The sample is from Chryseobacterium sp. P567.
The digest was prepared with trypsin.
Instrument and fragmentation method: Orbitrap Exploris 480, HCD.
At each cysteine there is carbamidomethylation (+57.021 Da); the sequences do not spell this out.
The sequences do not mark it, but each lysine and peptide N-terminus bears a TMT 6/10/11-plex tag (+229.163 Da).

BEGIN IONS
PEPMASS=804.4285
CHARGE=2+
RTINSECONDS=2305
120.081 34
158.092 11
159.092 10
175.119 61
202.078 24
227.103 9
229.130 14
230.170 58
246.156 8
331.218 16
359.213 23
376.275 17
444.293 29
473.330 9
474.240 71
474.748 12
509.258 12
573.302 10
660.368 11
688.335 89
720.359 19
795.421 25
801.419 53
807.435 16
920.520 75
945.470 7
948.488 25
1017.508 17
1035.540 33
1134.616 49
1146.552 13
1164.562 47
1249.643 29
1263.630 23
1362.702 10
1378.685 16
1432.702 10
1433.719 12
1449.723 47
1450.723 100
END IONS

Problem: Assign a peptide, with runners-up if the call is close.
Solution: EDVDLFSEVVAR, 99%

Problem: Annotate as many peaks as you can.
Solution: 120.08 [imm(F)], 158.09 [y1-NH3], 175.12 [y1], 229.13 [y2-NH3], 230.17 [cleaved tag], 246.16 [y2], 331.22 [a1], 359.21 [b1], 444.29 [y4], 474.24 [b2], 660.37 [y6], 688.34 [b4], 795.42 [precursor-H2O^2+], 801.42 [b5], 807.44 [y7], 920.52 [y8], 948.49 [b6], 1017.51 [b7-H2O], 1134.62 [y10], 1146.55 [b8-H2O], 1164.56 [b8], 1249.64 [y11], 1263.63 [b9], 1362.70 [b10]

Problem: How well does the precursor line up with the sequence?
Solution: The theoretical m/z is 804.4275, which gives an error of +1.2 ppm.

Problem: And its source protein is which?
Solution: Phenylacetate-coenzyme A ligase (EG352_17940, A0AAD0YYN2, Chryseobacterium indologenes), residues 103 to 114 (not unique: other genes encoding it, 4).

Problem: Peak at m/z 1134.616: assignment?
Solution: The signal at m/z 1134.616 corresponds to y10, namely the last 10 residues (VDLFSEVVAR), charge 1+.

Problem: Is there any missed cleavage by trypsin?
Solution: None.